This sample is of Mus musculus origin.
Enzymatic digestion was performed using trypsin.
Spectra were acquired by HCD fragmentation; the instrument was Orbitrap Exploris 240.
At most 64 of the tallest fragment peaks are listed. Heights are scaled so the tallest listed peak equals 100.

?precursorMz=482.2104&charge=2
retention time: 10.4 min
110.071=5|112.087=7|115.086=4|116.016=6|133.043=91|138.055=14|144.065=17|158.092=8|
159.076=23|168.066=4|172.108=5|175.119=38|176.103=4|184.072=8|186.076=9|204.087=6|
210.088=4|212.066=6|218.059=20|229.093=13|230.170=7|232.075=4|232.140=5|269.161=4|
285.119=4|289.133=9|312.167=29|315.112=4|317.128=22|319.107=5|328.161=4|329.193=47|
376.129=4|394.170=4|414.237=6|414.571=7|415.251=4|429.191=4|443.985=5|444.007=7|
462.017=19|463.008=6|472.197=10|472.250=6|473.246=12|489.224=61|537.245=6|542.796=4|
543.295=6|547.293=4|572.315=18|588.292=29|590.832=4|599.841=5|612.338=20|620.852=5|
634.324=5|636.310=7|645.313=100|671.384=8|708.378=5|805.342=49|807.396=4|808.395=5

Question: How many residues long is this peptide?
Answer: 9 residues in total.

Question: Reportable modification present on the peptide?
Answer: Yes, the peptide bears carbamidomethylation on C3 and carbamidomethylation on C6.

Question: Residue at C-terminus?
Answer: Arginine (R).

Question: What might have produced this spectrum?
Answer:
#1 SAC(cam)GVC(cam)PGR	very strong, 99%

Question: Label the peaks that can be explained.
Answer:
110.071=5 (?)|112.087=7 (imm. R-NH3)|115.086=4 (?)|116.016=6 (?)|133.043=91 (imm. C(cam))|138.055=14 (?)|144.065=17 (?)|158.092=8 (y1-NH3)|
159.076=23 (b2)|168.066=4 (?)|172.108=5 (?)|175.119=38 (y1)|176.103=4 (?)|184.072=8 (?)|186.076=9 (?)|204.087=6 (?)|
210.088=4 (?)|212.066=6 (?)|218.059=20 (internal-C(cam)G)|229.093=13 (?)|230.170=7 (?)|232.075=4 (internal-AC(cam))|232.140=5 (y2)|269.161=4 (?)|
285.119=4 (?)|289.133=9 (?)|312.167=29 (y3-NH3)|315.112=4 (internal-C(cam)PG)|317.128=22 (internal-C(cam)GV)|319.107=5 (b3)|328.161=4 (?)|329.193=47 (y3)|
376.129=4 (b4)|394.170=4 (?)|414.237=6 (?)|414.571=7 (?)|415.251=4 (?)|429.191=4 (?)|443.985=5 (?)|444.007=7 (?)|
462.017=19 (?)|463.008=6 (?)|472.197=10 (y4-NH3)|472.250=6 (?)|473.246=12 (?)|489.224=61 (y4)|537.245=6 (?)|542.796=4 (?)|
543.295=6 (?)|547.293=4 (?)|572.315=18 (?)|588.292=29 (y5)|590.832=4 (?)|599.841=5 (?)|612.338=20 (?)|620.852=5 (?)|
634.324=5 (?)|636.310=7 (?)|645.313=100 (y6)|671.384=8 (?)|708.378=5 (?)|805.342=49 (y7)|807.396=4 (?)|808.395=5 (?)